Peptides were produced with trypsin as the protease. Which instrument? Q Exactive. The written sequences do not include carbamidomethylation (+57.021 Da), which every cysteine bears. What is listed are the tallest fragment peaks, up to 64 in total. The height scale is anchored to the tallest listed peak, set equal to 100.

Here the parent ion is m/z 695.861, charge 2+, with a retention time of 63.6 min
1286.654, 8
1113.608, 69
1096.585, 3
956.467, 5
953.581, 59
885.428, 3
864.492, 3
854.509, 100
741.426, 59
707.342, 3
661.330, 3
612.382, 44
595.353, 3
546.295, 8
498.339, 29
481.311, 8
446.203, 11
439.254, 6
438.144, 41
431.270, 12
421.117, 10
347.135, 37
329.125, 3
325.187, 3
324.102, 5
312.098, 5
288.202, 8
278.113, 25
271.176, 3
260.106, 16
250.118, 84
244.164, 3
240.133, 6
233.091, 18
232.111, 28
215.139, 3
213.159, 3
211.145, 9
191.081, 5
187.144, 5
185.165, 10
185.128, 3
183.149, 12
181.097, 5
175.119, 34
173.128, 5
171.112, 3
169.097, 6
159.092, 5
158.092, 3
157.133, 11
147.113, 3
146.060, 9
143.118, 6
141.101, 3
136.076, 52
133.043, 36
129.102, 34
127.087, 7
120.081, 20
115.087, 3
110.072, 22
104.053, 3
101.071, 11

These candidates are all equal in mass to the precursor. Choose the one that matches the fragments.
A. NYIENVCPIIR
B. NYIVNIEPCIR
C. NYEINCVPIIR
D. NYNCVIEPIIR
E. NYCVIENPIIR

The peptide is NYCVIENPIIR (E).

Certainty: 99%
Ions assigned: {"y7": 854.509, "a2": 250.118, "y9": 1113.608, "y8": 953.581, "y6": 741.426, "Y immonium": 136.076, "y5": 612.382, "b3": 438.144, "C(cam) immonium": 133.043, "y1": 175.119, "y4": 498.339, "internal-CV-CO": 232.111, "b2": 278.113, "internal-CV": 260.106, "internal-PI-CO": 183.149, "b3-NH3": 421.117, "internal-VI-CO": 185.165, "internal-PI": 211.145, "y4-NH3": 481.311, "y2": 288.202, "internal-YC": 324.102, "y1-NH3": 158.092, "internal-VI": 213.159, "y5-NH3": 595.353, "y9-NH3": 1096.585, "internal-NPI": 325.187, "y2-NH3": 271.176}